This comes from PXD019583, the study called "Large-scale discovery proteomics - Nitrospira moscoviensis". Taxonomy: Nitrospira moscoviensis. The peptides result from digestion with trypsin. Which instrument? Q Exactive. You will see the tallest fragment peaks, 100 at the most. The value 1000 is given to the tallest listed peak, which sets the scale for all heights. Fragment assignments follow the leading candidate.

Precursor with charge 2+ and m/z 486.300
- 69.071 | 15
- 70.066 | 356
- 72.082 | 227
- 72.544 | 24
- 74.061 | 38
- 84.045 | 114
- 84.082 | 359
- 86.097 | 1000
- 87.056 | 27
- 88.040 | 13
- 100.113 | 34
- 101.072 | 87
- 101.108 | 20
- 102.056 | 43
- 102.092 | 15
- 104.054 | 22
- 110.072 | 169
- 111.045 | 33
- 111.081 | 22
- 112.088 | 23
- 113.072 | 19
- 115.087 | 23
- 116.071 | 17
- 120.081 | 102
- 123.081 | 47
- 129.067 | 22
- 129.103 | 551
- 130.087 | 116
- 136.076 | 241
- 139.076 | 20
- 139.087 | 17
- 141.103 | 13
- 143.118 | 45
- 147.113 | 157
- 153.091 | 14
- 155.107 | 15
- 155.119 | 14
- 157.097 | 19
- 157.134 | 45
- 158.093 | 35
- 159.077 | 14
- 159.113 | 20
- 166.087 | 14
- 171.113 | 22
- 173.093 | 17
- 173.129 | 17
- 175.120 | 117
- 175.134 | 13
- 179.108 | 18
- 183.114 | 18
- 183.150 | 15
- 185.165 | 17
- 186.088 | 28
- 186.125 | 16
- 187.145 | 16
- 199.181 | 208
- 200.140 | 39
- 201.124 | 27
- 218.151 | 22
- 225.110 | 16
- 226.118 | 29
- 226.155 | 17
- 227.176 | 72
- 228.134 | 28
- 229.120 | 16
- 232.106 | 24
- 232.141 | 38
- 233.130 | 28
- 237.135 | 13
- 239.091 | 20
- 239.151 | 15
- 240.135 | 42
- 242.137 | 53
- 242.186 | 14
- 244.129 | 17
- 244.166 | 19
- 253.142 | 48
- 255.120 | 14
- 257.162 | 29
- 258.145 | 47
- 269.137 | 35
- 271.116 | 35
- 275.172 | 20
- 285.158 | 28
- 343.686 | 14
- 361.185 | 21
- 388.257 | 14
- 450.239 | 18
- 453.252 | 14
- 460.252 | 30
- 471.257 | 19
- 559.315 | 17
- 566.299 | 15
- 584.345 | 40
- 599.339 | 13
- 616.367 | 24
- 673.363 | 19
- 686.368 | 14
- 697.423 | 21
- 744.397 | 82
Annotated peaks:
147.11  y1
275.17  y2
388.26  y3
616.37  y5
228.13  b3
471.26  b5
584.35  b6
697.42  b7
129.10  y1-H2O
130.09  y1-NH3
257.16  y2-H2O
258.15  y2-NH3
599.34  y5-NH3
87.06  a2
200.14  a3
84.05  immonium Q-NH3
84.08  immonium K-NH3
86.10  immonium L/I
88.04  immonium D
101.07  immonium Q
101.11  immonium K
Best hit: GGIKDLLQK
Posterior probability: 0.99
Other contenders: none
Mods: none | Calculated monoisotopic mass: 970.5811 Da | Matched intensity: 46% | Bonds covered: 6 of 8 | Species: Nitrospira moscoviensis